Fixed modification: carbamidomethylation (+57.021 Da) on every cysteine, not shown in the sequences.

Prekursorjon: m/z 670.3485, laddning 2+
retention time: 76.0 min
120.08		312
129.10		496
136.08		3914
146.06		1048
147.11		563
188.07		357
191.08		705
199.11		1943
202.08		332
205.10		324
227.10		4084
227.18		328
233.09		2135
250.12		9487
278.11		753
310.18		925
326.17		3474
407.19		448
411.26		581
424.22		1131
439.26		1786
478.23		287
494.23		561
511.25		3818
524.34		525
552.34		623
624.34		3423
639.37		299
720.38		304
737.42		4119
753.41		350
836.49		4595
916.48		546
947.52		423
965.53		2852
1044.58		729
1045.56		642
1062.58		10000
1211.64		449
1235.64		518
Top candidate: NYPEVLLSNYK, confident, 99%
PTMs: none
Cleavages seen: 9 of 10
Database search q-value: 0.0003
Cleavage: one end was not made by the enzyme
Order taken from the database: N1-Y2
What each peak is:
y1-H2O	129.10
imm. Y	136.08
y1	147.11
int(PE-CO)	199.11
int(SN)	202.08
int(PE)	227.10
int(LL)	227.18
a2	250.12
b2	278.11
y2	310.18
int(PEV)	326.17
y3-NH3	407.19
y3	424.22
int(PEVL)	439.26
int(LSNY)	478.23
y4-NH3	494.23
y4	511.25
int(PEVLL)	552.34
y5	624.34
int(PEVLLS)	639.37
y6	737.42
y7	836.49
b8	916.48
y8-H2O	947.52
y8	965.53
y9-H2O	1044.58
y9-NH3	1045.56
y9	1062.58

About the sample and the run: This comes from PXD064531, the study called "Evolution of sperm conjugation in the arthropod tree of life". Sample conditions: organism: Cuerna striata; material: spermatostyles (pooled from several males); extract: SDS-PAGE gel slice, in-gel tryptic digest; fraction: gel slice 4. Digestion was done with trypsin. Instrument used: Orbitrap Fusion Lumos.